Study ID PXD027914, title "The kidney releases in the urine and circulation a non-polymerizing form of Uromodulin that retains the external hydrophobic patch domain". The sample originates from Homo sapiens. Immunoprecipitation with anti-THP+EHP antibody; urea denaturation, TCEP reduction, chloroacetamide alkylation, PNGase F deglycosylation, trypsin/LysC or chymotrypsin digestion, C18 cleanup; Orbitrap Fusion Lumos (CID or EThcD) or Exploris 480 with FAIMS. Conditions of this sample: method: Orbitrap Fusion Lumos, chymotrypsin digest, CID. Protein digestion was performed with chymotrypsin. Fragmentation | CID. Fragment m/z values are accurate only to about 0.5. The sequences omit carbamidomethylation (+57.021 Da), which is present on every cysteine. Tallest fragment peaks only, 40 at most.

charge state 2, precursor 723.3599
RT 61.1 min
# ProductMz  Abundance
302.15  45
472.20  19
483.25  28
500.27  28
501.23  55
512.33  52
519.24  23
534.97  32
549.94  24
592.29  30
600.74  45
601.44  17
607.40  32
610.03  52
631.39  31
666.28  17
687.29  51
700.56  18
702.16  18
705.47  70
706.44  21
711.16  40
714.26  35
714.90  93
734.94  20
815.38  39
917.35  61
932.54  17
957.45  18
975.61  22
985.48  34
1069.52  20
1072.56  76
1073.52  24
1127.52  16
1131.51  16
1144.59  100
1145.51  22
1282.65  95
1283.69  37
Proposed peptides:
- NMKSGIGRNWPW | high
Modifications: none
Formula: C65H96N20O16S
Matched intensity: 38%
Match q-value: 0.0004
Protein match: Mannosyl-oligosaccharide 1,2-alpha-mannosidase IA (MAN1A1, P33908)
Residues: 328-339
Precursor neutral mass: 1444.705 Da
Residues whose order the peaks leave open: G5-I6, G7-W10, P11-W12
Peak annotations: 302.15 y2 +PW, 815.38 y6, 985.48 y8 +GI, 1072.56 y9 +S, 600.74 y10²⁺ +K, 666.28 y11²⁺ +M, 631.39 b6, 1144.59 b10, 500.27 b5-H2O, 501.23 b5-NH3, 1127.52 b10-NH3, 714.26 precursor-H2O²⁺, 1073.52 y9 iso1, 1145.51 b10 iso1